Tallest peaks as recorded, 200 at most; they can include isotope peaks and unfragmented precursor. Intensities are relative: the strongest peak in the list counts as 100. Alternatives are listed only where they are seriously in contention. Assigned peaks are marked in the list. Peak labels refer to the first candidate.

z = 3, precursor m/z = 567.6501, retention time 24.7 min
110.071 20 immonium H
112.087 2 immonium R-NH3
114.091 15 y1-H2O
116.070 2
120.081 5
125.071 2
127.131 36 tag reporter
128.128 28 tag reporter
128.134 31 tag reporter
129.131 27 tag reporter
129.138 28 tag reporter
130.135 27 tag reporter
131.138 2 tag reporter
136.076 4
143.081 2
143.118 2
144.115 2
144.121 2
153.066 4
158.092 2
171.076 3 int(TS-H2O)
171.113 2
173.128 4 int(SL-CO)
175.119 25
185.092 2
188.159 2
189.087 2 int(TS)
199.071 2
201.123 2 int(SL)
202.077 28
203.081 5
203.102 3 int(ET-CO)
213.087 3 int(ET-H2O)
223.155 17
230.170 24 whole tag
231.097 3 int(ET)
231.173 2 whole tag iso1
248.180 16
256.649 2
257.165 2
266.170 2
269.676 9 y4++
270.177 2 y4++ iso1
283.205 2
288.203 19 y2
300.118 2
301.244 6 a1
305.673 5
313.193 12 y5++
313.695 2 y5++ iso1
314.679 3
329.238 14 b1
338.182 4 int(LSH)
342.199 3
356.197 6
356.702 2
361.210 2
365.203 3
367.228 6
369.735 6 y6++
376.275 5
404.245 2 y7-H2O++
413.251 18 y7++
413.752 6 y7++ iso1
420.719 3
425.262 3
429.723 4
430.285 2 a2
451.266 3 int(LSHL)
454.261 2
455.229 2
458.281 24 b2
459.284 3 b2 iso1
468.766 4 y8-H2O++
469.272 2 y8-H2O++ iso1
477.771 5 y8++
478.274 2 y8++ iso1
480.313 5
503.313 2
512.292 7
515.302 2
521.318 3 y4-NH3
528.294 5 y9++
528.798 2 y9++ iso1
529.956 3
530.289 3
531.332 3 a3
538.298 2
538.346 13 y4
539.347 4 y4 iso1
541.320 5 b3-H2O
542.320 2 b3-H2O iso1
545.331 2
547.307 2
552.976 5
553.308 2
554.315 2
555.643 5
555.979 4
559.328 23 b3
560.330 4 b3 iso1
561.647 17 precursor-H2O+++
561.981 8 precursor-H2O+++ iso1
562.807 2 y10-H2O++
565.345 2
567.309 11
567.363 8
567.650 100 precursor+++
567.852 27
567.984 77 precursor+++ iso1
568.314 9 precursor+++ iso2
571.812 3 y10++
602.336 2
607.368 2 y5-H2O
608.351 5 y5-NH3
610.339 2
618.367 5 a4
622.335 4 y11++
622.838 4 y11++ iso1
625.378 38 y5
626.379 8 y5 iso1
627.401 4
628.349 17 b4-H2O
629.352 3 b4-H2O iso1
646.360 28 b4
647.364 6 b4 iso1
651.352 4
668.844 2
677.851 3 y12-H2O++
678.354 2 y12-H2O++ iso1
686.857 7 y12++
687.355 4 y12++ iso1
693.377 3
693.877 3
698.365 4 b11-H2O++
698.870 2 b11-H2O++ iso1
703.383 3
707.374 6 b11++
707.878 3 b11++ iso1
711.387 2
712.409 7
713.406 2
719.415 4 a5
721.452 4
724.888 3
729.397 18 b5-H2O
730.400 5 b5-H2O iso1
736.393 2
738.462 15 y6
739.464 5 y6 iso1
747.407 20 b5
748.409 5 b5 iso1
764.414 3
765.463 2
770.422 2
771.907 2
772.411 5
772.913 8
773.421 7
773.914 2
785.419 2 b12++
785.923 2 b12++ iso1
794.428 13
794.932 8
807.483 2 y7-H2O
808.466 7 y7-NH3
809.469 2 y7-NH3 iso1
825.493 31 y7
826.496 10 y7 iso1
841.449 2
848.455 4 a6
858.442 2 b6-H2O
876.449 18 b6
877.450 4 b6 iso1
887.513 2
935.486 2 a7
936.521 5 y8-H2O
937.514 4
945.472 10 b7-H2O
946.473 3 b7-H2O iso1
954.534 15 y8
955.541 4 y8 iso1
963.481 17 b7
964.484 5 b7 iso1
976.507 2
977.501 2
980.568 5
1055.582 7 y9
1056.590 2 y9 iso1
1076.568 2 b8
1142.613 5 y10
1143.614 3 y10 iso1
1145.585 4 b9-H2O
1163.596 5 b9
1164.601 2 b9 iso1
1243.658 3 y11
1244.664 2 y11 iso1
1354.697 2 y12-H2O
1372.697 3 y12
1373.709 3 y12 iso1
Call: [TMT6plex]-VETSTESLSHLRI 99%
Formula: C70[13C]4H126N19[15N]O25
Theoretical neutral mass: 1699.9308 Da
Precursor mass error: -1.3 ppm
Intensity explained: 74%
Bond coverage: 11 of 12
Observed mass: 1699.928 Da
Order not fixed by the main ion series: H10-L11

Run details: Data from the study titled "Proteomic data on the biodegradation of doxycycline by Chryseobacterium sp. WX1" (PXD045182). The material is from Chryseobacterium sp. P567. Conditions of this sample: strain: WX1; material: cells; time: 24 h; medium: doxycycline degradation medium. The protease here was trypsin. Spectra were recorded on Orbitrap Exploris 480 using HCD fragmentation.